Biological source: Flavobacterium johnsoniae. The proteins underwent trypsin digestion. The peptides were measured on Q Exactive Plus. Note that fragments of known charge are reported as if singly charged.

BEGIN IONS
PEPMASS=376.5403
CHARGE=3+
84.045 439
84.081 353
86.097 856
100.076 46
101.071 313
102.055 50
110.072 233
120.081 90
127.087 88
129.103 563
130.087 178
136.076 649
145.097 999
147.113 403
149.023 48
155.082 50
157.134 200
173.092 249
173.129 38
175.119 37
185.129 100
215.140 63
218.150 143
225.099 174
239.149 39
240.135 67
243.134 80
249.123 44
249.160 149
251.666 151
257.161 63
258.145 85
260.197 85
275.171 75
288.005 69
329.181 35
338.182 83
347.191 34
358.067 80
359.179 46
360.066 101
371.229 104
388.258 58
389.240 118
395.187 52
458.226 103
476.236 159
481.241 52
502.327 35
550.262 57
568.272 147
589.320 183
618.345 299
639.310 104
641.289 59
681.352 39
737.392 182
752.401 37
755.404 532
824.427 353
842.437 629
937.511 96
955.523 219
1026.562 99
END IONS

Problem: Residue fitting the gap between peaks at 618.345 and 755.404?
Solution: The gap is 137.059, which matches histidine (H), residue mass 137.059.

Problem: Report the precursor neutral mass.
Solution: It comes to 1126.599 Da, via (m/z − 1.00728) × 3.

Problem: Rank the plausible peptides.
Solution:
- TALSHTEIQK (99%)

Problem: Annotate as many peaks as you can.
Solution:
84.05  imm(E-H2O)
84.08  imm(K-NH3)
86.10  imm(L/I)
101.07  imm(Q)
102.06  imm(E)
110.07  imm(H)
129.10  y1-H2O
130.09  y1-NH3
145.10  a2
147.11  y1
155.08  b2-H2O
157.13  AL-CO internal
173.09  b2
185.13  AL internal
215.14  EI-CO internal
225.10  SH internal
243.13  EI internal
257.16  y2-H2O
258.15  y2-NH3
275.17  y2
338.18  LSH internal
371.23  y3-NH3
388.26  y3
481.24  HTEI internal
618.35  y5
737.39  y6-H2O
755.40  y6
824.43  y7-H2O
842.44  y7
937.51  y8-H2O
955.52  y8
1026.56  y9

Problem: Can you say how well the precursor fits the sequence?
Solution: The mass error is +0.7 ppm, as the calculated m/z is 376.5400.

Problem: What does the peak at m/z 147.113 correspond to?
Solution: That's y1 at m/z 147.113, in other words the last residue (K), charge 1+.

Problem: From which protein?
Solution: Fur family transcriptional regulator, ferric uptake regulator (SAMN05444388_108109, A0A1M6PK40), residues 22 to 31.

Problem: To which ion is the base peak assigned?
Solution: At m/z 145.097 the ion is a2, which denotes the first 2 residues (TA), charge 1+, minus CO.